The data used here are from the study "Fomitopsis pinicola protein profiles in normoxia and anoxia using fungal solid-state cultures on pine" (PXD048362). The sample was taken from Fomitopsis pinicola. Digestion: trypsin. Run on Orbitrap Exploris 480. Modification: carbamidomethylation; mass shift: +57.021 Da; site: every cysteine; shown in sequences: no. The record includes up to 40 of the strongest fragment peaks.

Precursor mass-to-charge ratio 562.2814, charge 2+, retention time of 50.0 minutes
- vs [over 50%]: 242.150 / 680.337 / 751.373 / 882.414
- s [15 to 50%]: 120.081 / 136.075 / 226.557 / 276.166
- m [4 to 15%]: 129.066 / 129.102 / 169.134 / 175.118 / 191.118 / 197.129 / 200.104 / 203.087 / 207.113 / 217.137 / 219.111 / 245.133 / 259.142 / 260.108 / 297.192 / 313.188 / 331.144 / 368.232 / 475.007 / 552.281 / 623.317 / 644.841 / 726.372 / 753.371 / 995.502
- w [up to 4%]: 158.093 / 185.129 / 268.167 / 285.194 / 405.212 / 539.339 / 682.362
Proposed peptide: GALMAGAFETR
Assignment confidence: 0.99
Close rivals: n/a
Molecular formula: C48H78N14O15S; Backbone bonds with an ion: 9 of 10; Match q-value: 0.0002; Source protein: (4-O-methyl)-D-glucuronate--lignin esterase (FOMPIDRAFT_1054633, S8DUN0); Stretches of unproven order: G1-A2
Fragment ions: 120.081 (Imm-F); 129.066 (b2); 158.093 (y1-NH3); 175.118 (y1); 185.129 (AL internal); 191.118 (AF-CO internal); 200.104 (AGA internal); 203.087 (MA internal); 217.137 (LM-CO internal); 219.111 (AF internal); 242.150 (b3); 245.133 (LM internal); 259.142 (y2-NH3); 260.108 (MAG internal); 276.166 (y2); 331.144 (MAGA internal); 405.212 (y3); 552.281 (y4); 623.317 (y5); 680.337 (y6); 751.373 (y7); 882.414 (y8); 995.502 (y9)